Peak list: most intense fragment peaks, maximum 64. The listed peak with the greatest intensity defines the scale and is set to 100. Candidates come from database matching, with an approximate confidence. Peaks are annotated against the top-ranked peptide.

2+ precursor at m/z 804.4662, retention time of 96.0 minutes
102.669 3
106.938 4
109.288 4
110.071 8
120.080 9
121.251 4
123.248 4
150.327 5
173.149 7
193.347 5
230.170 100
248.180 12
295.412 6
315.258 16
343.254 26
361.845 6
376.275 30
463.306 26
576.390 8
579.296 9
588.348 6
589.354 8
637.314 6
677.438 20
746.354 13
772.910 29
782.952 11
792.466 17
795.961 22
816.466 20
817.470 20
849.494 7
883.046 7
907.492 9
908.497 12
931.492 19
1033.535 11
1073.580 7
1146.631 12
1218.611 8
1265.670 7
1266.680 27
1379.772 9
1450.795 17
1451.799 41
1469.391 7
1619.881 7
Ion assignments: y1 +K(tmt) 376.275; y2 +S 463.306; y3 +I 576.390; y4 +T 677.438; y5 +D 792.466; y6 +D 907.492; y10 1265.670; b1 +(tmt)-I 343.254; b6 816.466; b7 +D 931.492; a1 315.258; cleaved tag 230.170; b6 13C 817.470
Possible sequences:
1. (tmt)-IGSTIDDTISK(tmt) (confidence 99%)
Calculated mass: 1606.9183 Da | Mass error: -0.3 ppm | Share of listed intensity explained: 47% | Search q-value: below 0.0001 | From protein: ENTH domain-containing protein (CLINT1, A0ABI7WVI9) | Species: Felis catus | Neutral mass: 1606.918 Da

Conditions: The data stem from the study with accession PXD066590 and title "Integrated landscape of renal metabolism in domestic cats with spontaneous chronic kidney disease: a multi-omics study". This sample is of Felis catus origin. Experimental condition: material: kidney cortex. Digestion protease: trypsin. These spectra were measured on Orbitrap Fusion Lumos.